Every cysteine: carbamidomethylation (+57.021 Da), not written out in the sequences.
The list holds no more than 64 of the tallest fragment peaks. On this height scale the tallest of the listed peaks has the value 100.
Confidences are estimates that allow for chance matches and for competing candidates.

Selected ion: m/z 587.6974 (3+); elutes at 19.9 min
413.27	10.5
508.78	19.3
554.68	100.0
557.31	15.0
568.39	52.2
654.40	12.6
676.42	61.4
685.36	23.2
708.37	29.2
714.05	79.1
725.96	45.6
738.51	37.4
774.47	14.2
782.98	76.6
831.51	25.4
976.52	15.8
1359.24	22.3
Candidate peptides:
1) VPNVTDVGLKPRPIKK, probable
Chemical formula: C80H141N23O21
Monoisotopic mass: 1760.0672 Da
Precursor error: +1.8 ppm
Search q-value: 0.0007
Fragment ions:
554.68,y15 3+
568.39,y10 2+
676.42,y12 2+
725.96,y13 2+
774.47,y14-NH3 2+
782.98,y14 2+
831.51,y15 2+

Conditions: Organism: Arabidopsis thaliana. In vivo substrate trapping of the chloroplast chaperone CLPC1 in Arabidopsis thaliana. Rosette leaf extracts from plants expressing STREPII-tagged CLPC1 wild type or a Walker B trap mutant were affinity purified and analysed by gel-slice LC-MS/MS to find enriched interactors. Recorded for this sample: material: rosette leaf, StrepTactin affinity eluate. Cleaved with trypsin. Mass spectrometer: Q Exactive.